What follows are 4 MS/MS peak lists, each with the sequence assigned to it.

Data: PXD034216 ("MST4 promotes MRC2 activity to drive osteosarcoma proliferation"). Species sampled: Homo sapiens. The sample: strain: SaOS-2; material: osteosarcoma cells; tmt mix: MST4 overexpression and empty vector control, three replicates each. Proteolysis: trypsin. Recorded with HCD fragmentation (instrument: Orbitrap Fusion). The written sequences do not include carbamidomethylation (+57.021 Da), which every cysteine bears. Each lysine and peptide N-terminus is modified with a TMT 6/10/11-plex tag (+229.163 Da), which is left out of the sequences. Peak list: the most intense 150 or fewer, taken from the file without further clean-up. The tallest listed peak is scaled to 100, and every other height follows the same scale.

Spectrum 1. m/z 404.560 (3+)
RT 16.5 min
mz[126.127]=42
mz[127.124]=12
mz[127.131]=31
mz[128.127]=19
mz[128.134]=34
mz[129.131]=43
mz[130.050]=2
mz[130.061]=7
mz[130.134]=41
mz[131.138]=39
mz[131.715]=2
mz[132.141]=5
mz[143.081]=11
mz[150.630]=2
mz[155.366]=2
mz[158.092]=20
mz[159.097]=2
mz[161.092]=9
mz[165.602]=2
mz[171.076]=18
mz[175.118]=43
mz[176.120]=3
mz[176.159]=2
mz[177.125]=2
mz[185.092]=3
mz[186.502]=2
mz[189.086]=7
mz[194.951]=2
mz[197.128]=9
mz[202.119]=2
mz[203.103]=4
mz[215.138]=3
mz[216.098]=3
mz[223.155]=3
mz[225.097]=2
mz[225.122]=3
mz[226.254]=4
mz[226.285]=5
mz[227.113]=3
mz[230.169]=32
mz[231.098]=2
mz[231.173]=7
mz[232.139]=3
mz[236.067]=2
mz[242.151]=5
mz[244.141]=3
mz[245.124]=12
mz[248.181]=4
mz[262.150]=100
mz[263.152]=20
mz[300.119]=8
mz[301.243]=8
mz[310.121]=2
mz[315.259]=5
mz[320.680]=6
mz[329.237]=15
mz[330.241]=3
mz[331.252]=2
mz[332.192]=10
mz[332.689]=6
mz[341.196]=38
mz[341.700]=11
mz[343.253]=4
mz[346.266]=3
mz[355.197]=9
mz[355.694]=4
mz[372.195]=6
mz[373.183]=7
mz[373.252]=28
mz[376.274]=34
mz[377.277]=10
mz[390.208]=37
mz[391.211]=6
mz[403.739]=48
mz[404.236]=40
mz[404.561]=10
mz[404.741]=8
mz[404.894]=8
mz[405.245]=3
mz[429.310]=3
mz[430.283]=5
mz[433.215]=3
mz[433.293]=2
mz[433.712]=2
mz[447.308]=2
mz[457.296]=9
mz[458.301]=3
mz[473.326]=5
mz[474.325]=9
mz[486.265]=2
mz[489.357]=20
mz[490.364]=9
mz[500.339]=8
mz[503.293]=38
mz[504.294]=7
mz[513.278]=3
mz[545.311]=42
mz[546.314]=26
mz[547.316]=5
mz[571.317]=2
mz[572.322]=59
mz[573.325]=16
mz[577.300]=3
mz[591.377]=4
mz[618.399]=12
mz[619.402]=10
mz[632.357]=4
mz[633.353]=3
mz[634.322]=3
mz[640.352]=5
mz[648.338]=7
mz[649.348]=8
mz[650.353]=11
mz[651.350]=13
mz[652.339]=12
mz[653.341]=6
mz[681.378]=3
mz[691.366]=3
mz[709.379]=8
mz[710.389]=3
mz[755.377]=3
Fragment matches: 262.15 y2, 572.32 b3, 129.13 reporter, 175.12 y1, 126.13 reporter, 130.13 reporter, 131.14 reporter, 503.29 y4, 390.21 y3, 128.13 reporter, 230.17 whole tag, 127.13 reporter, 263.15 y2 13C, 158.09 y1-NH3, 128.13 reporter, 573.33 b3 13C, 329.24 b1, 127.12 reporter, 245.12 y2-NH3, 404.56 p+++, 355.20 b4++, 457.30 b2, 404.89 p+++ 13C, 301.24 a1, 709.38 b4, 231.17 whole tag 13C, 504.29 y4 13C, 373.18 y3-NH3, 320.68 y5++, 391.21 y3 13C, 372.20 y3-H2O, 242.15 internal IQ, 640.35 y5, 132.14 reporter 13C, 433.22 y7-H2O++, 691.37 b4-H2O, 244.14 y2-H2O, 755.38 y6, 458.30 b2 13C, 330.24 b1 13C, 176.12 y1 13C, 710.39 b4 13C, 216.10 internal QS, 486.27 y4-NH3, 159.10 y1-NH3 13C
Match: VQDHIQSR
Confidence in the match: confident

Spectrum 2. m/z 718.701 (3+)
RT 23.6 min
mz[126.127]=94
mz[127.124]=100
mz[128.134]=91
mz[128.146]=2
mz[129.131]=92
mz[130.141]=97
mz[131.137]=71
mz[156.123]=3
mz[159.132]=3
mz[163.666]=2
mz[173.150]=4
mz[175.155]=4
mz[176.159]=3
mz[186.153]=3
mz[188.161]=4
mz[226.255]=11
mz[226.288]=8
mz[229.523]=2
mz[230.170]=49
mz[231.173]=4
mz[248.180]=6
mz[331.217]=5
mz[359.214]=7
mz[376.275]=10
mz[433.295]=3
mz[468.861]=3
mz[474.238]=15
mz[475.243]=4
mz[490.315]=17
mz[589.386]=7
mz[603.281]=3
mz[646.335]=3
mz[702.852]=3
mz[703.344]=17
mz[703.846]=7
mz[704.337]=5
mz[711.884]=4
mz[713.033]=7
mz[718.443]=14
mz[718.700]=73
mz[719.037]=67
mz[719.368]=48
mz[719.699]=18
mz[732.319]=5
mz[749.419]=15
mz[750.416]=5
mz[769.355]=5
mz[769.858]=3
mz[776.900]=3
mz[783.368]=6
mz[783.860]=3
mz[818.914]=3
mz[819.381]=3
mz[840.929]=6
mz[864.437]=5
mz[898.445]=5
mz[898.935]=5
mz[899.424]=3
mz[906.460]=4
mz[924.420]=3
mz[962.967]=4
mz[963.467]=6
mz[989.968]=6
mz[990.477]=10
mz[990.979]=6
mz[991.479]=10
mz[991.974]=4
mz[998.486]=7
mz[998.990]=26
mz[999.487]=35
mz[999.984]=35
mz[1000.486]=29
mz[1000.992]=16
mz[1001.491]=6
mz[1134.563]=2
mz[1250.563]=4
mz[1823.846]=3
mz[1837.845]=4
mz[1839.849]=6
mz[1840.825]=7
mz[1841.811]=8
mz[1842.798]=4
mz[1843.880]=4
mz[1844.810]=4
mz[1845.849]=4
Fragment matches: 127.12 reporter, 130.14 reporter, 126.13 reporter, 129.13 reporter, 128.13 reporter, 718.70 p+++, 131.14 reporter, 719.04 p+++ 13C, 230.17 whole tag, 719.37 p+++ 13C2, 719.70 p+++ 13C3, 703.34 b8++, 490.32 y3, 749.42 y5, 474.24 b2, 376.28 y1, 713.03 p-NH3+++, 703.85 b8++ 13C, 359.21 b1, 589.39 y4, 783.37 b9++, 840.93 y11++, 898.45 y12++, 750.42 y5 13C, 331.22 a1, 732.32 b4, 864.44 y6, 711.88 y9++, 231.17 whole tag 13C, 475.24 b2 13C, 603.28 b3, 433.30 y2
Match: EDEESNKDCVGGK
Confidence in the match: confident

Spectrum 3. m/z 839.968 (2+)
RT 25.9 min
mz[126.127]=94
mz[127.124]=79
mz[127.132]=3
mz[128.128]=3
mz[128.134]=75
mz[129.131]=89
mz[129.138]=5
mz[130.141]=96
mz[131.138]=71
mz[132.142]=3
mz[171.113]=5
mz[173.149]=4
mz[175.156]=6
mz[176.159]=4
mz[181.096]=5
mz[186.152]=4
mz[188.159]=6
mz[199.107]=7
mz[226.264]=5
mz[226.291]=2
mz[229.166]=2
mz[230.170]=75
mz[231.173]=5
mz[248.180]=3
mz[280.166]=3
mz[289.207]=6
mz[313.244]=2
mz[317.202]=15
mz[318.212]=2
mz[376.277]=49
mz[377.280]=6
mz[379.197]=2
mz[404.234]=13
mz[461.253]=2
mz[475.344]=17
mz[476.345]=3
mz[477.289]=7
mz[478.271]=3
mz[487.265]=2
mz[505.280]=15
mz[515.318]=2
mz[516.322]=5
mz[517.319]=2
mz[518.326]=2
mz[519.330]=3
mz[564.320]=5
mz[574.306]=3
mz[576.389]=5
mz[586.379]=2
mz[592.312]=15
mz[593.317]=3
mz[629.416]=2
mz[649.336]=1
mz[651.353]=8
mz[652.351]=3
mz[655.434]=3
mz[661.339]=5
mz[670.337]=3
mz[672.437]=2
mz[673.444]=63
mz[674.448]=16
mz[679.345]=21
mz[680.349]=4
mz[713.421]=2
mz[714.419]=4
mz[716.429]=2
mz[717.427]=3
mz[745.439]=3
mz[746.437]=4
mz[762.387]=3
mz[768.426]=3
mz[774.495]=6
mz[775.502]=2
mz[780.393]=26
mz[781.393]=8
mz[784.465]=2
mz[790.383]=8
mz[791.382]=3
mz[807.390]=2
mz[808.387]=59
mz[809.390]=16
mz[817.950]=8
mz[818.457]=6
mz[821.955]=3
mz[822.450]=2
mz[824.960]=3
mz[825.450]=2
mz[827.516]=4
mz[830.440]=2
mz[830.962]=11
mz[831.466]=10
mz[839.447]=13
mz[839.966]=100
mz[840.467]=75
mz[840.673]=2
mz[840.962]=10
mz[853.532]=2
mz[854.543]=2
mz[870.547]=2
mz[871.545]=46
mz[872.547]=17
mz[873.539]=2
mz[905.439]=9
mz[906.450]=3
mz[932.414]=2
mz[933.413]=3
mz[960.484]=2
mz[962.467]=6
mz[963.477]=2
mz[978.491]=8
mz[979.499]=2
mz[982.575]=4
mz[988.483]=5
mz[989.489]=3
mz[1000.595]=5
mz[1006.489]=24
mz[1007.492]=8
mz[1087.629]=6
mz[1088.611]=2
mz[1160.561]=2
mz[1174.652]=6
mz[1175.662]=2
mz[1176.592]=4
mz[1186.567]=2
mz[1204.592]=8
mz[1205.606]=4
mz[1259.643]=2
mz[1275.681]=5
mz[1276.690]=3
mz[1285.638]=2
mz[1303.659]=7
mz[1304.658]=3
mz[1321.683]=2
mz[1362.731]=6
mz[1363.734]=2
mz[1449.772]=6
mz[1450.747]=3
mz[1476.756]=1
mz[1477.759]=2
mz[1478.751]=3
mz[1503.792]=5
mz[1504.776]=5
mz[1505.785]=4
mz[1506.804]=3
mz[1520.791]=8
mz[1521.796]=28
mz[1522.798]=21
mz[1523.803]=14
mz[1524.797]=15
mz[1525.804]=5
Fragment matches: 839.97 p++, 130.14 reporter, 126.13 reporter, 129.13 reporter, 127.12 reporter, 128.13 reporter, 230.17 whole tag, 840.47 p++ 13C, 131.14 reporter, 673.44 y4, 808.39 b6, 376.28 y1, 871.55 y6, 780.39 a6, 1006.49 b8, 679.35 b5, 475.34 y2, 872.55 y6 13C, 674.45 y4 13C, 809.39 b6 13C, 505.28 b3, 317.20 b1, 592.31 b4, 404.23 b2, 830.96 p-H2O++, 840.96 p++ 13C2, 831.47 p-H2O++ 13C, 905.44 b7, 781.39 a6 13C, 790.38 b6-H2O, 1007.49 b8 13C, 1204.59 b10, 978.49 a8, 651.35 a5, 1303.66 b11, 199.11 internal PT, 477.29 a3, 289.21 a1, 774.50 y5, 1174.65 y9, 1362.73 y11, 377.28 y1 13C, 1087.63 y8, 576.39 y3, 231.17 whole tag 13C, 181.10 internal PT-H2O, 661.34 b5-H2O, 988.48 b8-H2O, 171.11 internal PT-CO, 564.32 a4, 1000.60 y7, 129.14 reporter, 982.58 y7-H2O, 1205.61 b10 13C, 1176.59 a10, 680.35 b5 13C, 132.14 reporter 13C, 127.13 reporter, 574.31 b4-H2O, 1304.66 b11 13C, 128.13 reporter, 652.35 a5 13C, 989.49 b8-H2O 13C, 655.43 y4-H2O, 476.35 y2 13C, 593.32 b4 13C, 906.45 b7 13C, 791.38 b6-H2O 13C, 979.50 a8 13C, 1175.66 y9 13C, 1363.73 y11 13C, 853.53 y6-H2O, 487.27 b3-H2O, 775.50 y5 13C, 1285.64 b11-H2O, 1186.57 b10-H2O
Match: SSTSSEPTPTVK
Confidence in the match: confident

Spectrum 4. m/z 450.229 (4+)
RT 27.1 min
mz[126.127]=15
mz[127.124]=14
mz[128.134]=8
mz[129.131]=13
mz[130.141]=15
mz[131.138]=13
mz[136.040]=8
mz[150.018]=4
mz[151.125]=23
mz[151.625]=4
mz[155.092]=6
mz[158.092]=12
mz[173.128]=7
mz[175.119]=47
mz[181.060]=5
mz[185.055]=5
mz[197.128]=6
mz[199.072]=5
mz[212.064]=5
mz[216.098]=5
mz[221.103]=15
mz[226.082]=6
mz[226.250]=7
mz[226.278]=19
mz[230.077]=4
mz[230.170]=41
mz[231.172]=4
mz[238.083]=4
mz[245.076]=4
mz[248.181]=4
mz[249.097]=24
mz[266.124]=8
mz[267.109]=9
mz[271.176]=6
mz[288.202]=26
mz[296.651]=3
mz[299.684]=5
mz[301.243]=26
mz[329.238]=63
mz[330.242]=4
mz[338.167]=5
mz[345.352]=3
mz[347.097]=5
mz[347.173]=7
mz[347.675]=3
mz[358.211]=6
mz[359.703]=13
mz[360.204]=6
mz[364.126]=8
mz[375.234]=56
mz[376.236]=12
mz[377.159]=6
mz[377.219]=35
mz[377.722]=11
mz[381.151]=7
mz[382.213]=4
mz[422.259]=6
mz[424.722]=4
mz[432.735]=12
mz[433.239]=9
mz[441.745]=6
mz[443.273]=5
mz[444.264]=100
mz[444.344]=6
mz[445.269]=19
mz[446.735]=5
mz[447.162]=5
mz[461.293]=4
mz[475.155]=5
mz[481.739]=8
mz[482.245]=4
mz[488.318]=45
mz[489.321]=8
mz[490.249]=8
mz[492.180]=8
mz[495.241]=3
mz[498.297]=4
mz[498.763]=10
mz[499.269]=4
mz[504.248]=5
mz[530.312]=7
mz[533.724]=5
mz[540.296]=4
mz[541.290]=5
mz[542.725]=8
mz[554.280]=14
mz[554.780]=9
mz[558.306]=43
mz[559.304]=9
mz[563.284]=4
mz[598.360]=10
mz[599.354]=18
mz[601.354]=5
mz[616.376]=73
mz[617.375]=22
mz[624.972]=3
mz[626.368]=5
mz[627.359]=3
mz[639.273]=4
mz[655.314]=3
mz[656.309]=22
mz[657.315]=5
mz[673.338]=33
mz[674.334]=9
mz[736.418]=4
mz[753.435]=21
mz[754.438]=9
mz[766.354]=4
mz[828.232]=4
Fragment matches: 444.26 b2, 616.38 y5, 329.24 b1, 375.23 y3, 175.12 y1, 488.32 y4, 558.31 b3, 230.17 whole tag, 377.22 y6++, 673.34 b4, 301.24 a1, 288.20 y2, 249.10 internal EH-H2O, 617.38 y5 13C, 656.31 b4-NH3, 753.44 y6, 445.27 b2 13C, 599.35 y5-NH3, 126.13 reporter, 130.14 reporter, 554.28 y9-H2O++, 127.12 reporter, 129.13 reporter, 131.14 reporter, 432.74 y7-H2O++, 158.09 y1-NH3, 376.24 y3 13C, 377.72 y6++ 13C, 498.76 y8++, 598.36 y5-H2O, 267.11 internal EH, 554.78 y9-H2O++ 13C, 754.44 y6 13C, 433.24 y7-H2O++ 13C, 266.12 internal HQ, 490.25 y8-NH3++, 489.32 y4 13C, 128.13 reporter, 530.31 a3, 381.15 internal NEH, 441.75 y7++, 271.18 y2-NH3, 358.21 y3-NH3, 299.68 y5-H2O++, 657.32 b4-NH3 13C, 540.30 b3-H2O, 245.08 internal DE, 330.24 b1 13C, 231.17 whole tag 13C, 230.08 internal DN, 499.27 y8++ 13C, 563.28 y9++
Match: VDNDENEHQLSLR
Confidence in the match: confident